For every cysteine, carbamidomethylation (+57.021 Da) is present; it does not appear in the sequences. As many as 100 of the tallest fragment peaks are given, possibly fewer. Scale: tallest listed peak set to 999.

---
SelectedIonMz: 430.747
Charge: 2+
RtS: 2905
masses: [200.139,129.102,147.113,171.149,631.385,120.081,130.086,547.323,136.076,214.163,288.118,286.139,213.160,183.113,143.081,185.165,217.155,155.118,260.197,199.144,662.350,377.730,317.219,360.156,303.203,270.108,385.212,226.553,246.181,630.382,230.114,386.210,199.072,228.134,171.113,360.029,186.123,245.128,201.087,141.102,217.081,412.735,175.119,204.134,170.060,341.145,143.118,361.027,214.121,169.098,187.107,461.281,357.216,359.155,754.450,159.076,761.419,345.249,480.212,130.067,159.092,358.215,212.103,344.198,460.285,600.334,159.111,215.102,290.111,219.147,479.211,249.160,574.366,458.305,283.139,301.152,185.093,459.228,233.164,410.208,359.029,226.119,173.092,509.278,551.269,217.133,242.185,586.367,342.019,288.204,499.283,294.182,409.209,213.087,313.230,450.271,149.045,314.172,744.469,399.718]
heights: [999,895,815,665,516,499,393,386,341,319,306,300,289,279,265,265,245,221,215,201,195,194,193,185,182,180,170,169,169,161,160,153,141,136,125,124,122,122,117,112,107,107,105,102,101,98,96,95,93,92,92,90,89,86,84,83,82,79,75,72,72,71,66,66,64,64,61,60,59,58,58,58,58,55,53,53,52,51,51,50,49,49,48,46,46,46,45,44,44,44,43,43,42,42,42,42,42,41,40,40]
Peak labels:
y1 147.113
y2 204.134
y3 303.203
y4 450.271
y5 547.323
y6 662.350
y7 761.419
b2 199.144
b3 314.172
y1-H2O 129.102
y1-NH3 130.086
y2-H2O 186.123
y2-NH3 187.107
a2 171.149
internal-PFV 344.198
internal-DPF 360.156
immonium F 120.081
Best candidate: VVDPFVGK (confidence 99%)
Elemental formula: C41H65N9O11 | Calculated mass: 859.4804 Da | Bonds covered: 7 of 7 | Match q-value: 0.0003 | Protein match: Elongation factor G (Ferpe_0029, H9U9J8) | Location: 301-308 | Cleavage: one end was not made by the enzyme | Residues whose order the peaks leave open: none

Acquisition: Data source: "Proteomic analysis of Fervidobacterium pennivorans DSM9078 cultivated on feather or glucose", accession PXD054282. Origin (species): Fervidobacterium pennivorans DSM 9078. Sample details: strain: DSM 9078; genome: CP003260. For digestion, trypsin was used. MS used: Orbitrap Exploris 480.